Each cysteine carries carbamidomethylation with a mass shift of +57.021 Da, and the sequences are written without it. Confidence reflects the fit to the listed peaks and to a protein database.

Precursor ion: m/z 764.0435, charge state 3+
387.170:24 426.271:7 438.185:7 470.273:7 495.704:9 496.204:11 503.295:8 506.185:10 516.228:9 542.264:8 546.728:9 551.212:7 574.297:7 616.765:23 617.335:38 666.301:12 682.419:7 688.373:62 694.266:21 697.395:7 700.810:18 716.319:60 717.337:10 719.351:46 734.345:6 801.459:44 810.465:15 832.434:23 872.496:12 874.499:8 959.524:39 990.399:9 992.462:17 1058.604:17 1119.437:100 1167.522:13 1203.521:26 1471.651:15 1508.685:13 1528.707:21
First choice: DAM(ox)RQEQDEIVSALANSLQR (very strong, 99%)
Mods: oxidation on M3
Chemical formula: C92H156N30O36S
Error: +2.9 ppm
Share of listed intensity explained: 53%
Bond coverage: 10 of 19
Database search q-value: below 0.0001
Protein's organism: Caulobacter vibrioides
Neutral mass: 2289.109 Da
Residues the ladder does not order: D1-Q7, S17-R20
Assigned peaks:
387.170 24 n/a
426.271 7 n/a
438.185 7 b7^2
470.273 7 n/a
495.704 9 b8^2
496.204 11 b8^2+i
503.295 8 y4
506.185 10 n/a
516.228 9 n/a
542.264 8 n/a
546.728 9 n/a
551.212 7 b9-H2O^2
574.297 7 n/a
616.765 23 b10^2
617.335 38 y5
666.301 12 b11^2
682.419 7 n/a
688.373 62 y6
694.266 21 n/a
697.395 7 n/a
700.810 18 b12-H2O^2
716.319 60 n/a
717.337 10 n/a
719.351 46 n/a
734.345 6 n/a
801.459 44 y7
810.465 15 n/a
832.434 23 n/a
872.496 12 y8
874.499 8 n/a
959.524 39 y9
990.399 9 b8
992.462 17 n/a
1058.604 17 y10
1119.437 100 b9
1167.522 13 n/a
1203.521 26 n/a
1471.651 15 b13-H2O
1508.685 13 n/a
1528.707 21 n/a

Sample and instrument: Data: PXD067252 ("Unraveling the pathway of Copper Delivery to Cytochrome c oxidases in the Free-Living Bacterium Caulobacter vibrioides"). Organism(s): Caulobacter vibrioides NA1000. Conditions of this sample: strain: NA1000; material: whole cells. Enzyme used for proteolysis: trypsin. What were the spectra measured on? timsTOF Pro.